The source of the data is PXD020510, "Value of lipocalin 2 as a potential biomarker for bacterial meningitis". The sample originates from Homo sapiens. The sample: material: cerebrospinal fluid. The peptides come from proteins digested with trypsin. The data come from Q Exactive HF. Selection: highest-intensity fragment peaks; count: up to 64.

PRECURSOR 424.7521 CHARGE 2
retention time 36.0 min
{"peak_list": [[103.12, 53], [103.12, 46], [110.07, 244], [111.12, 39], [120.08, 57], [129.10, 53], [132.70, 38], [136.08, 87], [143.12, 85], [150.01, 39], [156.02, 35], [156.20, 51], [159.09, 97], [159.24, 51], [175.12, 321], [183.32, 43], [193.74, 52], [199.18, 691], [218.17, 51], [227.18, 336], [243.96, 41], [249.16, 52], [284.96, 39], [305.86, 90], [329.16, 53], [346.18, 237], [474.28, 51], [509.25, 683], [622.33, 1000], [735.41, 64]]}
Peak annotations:
y1 +R: 175.12
y3 +NG: 346.18
y4 +Y: 509.25
y5 +L: 622.33
y6 +L: 735.41
b2 +LL: 227.18
y3-NH3: 329.16
a2: 199.18
imm Y: 136.08
ID: LLLYNGR
Probability: 0.99
Theoretical neutral mass: 847.4916 Da; Backbone bonds with an ion: 5 of 6; Neutral mass: 847.490 Da; Cleavage: one end was not made by the enzyme